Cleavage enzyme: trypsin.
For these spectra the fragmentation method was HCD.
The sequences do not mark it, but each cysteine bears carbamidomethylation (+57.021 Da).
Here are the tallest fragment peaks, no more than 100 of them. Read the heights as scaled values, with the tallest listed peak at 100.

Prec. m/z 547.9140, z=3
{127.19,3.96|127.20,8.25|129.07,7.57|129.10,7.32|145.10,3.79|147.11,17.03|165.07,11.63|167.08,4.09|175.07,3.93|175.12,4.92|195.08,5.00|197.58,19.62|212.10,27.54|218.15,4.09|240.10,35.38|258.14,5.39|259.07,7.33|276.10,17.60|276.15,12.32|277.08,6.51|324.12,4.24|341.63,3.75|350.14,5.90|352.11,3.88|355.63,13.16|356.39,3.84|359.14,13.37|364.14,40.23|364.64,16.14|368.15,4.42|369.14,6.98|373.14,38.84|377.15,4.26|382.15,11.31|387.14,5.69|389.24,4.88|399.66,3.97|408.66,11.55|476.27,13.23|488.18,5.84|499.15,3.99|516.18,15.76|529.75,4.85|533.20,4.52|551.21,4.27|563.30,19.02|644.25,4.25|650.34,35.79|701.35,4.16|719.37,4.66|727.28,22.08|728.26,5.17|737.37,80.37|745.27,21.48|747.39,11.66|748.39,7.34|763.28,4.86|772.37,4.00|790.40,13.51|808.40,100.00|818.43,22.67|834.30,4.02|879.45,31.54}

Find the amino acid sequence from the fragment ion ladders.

Given a precursor m/z of 547.9140 and a charge of 3+, the neutral mass equals 1640.720 Da.

y ladder, read from the C-terminal end, beginning with water plus a proton (19.018):
y1 147.11: +128.09 = K
y2 276.15: +129.04 = E
y3 389.24: +113.09 = L/I
y4 476.27: +87.03 = S
y5 563.30: +87.03 = S
y6 650.34: +87.04 = S
y7 737.37: +87.03 = S
y8 808.40: +71.03 = A
y9 879.45: +71.05 = A
The whole peptide (MH+) lies 762.28 above the last y ion, matching an unassigned stretch

Sequence with mass gaps: <gap 762.28>AASSSSLEK. L is written for L/I.

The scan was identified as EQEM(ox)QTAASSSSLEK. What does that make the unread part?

762.28 Da is EQEM(ox)QT, whose residues add up to 762.285.
The peptide's calculated mass is 1640.720 Da.

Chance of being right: 0.99
Peak annotations:
129.10 → y1-H2O+
147.11 → y1+
175.07 → int SS
240.10 → b2-H2O+
258.14 → y2-H2O+
259.07 → int EM(ox)-H2O
276.10 → int M(ox)Q
276.15 → y2+
277.08 → int EM(ox)
369.14 → b3-H2O+
377.15 → int M(ox)QT
389.24 → y3+
476.27 → y4+
516.18 → b4-H2O+
533.20 → int QEM(ox)Q
563.30 → y5+
650.34 → y6+
737.37 → y7+
745.27 → b6-H2O+
763.28 → b6+
790.40 → y8-H2O+
808.40 → y8+
879.45 → y9+